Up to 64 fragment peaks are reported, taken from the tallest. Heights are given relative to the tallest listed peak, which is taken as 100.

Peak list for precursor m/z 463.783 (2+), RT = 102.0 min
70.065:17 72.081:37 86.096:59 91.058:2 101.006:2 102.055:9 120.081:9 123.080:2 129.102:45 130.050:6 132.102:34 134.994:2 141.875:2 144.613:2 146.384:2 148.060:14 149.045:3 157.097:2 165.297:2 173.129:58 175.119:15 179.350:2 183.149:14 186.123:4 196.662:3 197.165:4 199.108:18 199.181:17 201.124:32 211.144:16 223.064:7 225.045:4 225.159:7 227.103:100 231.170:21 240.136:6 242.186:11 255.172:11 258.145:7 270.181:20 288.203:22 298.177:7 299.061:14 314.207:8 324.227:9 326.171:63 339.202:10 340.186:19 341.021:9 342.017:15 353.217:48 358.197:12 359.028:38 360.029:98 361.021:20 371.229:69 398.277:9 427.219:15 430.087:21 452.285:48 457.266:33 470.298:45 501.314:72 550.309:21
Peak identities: 132.102 y1, 231.170 y2, 457.266 y4, 201.124 b2, 314.207 b3, 371.229 b4, 470.298 b5, 353.217 b4-H2O, 452.285 b5-H2O, 173.129 a2, 270.181 internal VLG, 326.171 internal VPE, 70.065 imm P, 72.081 imm V, 86.096 imm L/I, 102.055 imm E
Putative peptide: TVLGVPEVL
Certainty: confident, 98%
Chemical formula: C43H75N9O13 | Intensity explained: 45% | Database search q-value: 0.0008 | Source protein: Trifunctional enzyme subunit alpha, mitochondrial (Hadha, Q8BMS1) | Protein positions: 167-175 | Taxon: Mus musculus | Observed mass: 925.551 Da

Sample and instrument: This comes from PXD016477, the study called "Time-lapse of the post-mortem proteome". The sample was obtained from Mus musculus. This study follows the proteome of the mouse mandible (dentary) through post-mortem time to see which cellular pathways persist or change after death. Dentaries from adult male mice kept at 21 °C after death were collected at 1, 3, 6, 24, 96, 168 and 720 h post-mortem, with three or four dentaries per time point, and compared by label-free spectral counting. Dentaries cleaned, crushed, HCl-demineralised; pellet resuspended in ammonium bicarbonate/DTT/urea, trypsin digested; nano-LC C18 120 min gradient on Q Exactive, DDA top-10, label-free spectral counting. Sample details: strain: CBB6F1; material: mandible (dentary); genotype: wild type; treatment: post-mortem at 21 °C; time: 24 h post-mortem. The digestion used trypsin. The instrument in this experiment was Q Exactive.